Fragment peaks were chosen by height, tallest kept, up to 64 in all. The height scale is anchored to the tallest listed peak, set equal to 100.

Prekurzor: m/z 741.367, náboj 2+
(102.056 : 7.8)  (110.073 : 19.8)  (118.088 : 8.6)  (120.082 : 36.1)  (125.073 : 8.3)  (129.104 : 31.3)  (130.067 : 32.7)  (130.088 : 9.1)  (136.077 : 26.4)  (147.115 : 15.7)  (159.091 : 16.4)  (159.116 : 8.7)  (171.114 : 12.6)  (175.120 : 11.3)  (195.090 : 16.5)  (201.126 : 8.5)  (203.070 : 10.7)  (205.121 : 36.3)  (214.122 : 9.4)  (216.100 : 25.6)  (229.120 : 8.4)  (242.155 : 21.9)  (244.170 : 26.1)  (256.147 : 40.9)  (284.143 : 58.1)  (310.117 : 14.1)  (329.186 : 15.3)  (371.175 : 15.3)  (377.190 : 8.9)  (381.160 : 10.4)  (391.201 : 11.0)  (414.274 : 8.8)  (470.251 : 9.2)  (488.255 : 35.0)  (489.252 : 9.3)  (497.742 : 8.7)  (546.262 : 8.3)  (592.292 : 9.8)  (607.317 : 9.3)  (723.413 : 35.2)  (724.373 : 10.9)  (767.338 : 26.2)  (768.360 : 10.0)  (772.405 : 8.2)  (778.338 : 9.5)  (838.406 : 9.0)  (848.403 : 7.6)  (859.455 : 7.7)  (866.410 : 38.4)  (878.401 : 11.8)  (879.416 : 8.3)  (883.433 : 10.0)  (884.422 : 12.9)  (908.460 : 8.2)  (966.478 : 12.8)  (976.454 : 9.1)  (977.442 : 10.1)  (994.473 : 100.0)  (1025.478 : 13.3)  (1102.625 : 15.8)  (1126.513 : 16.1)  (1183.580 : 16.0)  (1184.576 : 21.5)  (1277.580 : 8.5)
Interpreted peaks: 118.088 y_1, 205.121 y_2, 391.201 y_3, 488.255 y_4, 203.070 b_2, 767.338 b_7, 866.410 b_8, 994.473 b_9, 497.742 b_9(2+), 546.262 b_10(2+), 1277.580 b_11, 470.251 y_4-H2O, 848.403 b_8-H2O, 976.454 b_9-H2O, 977.442 b_9-NH3, 966.478 a_9, 371.175 internal-PWS, 102.056 imm(E), 110.073 imm(H), 159.091 imm(W)
Rank 1: DSGQLEHVQPWSV (prob. 99%)
Modified residues: none
Chemical formula: C65H96N18O22
Explained intensity: 36%
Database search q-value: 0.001
From protein: ATP-dependent 6-phosphofructokinase, platelet type (PFKP, Q01813)
Organism: Homo sapiens
Precursor neutral mass: 1480.719 Da
Peptide ends: one end was not made by the enzyme
Stretches of unproven order: D1-S2, G3-H7

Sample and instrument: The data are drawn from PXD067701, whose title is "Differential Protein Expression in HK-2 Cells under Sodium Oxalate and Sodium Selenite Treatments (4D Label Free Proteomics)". The biological source of the sample is Homo sapiens. The sample: strain: HK-2; material: cells. Enzyme: trypsin. The mass spectrometer used was Q Exactive, with HCD as the fragmentation method.